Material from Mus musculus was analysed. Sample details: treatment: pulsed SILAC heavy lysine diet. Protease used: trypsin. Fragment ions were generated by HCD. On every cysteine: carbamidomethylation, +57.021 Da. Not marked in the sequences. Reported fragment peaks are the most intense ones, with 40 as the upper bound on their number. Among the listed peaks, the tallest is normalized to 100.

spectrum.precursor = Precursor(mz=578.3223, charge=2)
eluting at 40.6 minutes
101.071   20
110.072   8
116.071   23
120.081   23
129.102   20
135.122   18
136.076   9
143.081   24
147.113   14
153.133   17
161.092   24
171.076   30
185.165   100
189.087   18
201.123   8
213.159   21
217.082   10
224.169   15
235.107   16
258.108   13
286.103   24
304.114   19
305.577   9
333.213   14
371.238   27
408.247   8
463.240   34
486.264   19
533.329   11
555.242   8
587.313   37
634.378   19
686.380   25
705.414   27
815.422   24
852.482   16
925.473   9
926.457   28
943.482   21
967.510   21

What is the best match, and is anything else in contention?
LVQEVTDFAK[Label:13C(6)] (0.99)

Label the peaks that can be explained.
185.165: a2
587.313: y5
463.240: y8-H2O(2+)
926.457: y8-NH3
371.238: y3
686.380: y6
815.422: y7
120.081: immonium F
943.482: y8
213.159: b2
101.071: immonium Q
486.264: y4
135.122: y1-H2O
189.087: int(TD-CO)
153.133: y1
224.169: y2
258.108: int(QE)
217.082: int(TD)
925.473: y8-H2O
201.123: int(VT)

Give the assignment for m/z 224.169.
Assignment for m/z 224.169: y2, i.e. the last 2 residues (AK), charge 1+.

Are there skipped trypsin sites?
Count: 0.

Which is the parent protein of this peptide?
Albumin (Alb, P07724), residues 66 to 75.

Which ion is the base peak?
The peak at m/z 185.165 belongs to a2, i.e. the first 2 residues (LV), charge 1+, minus CO.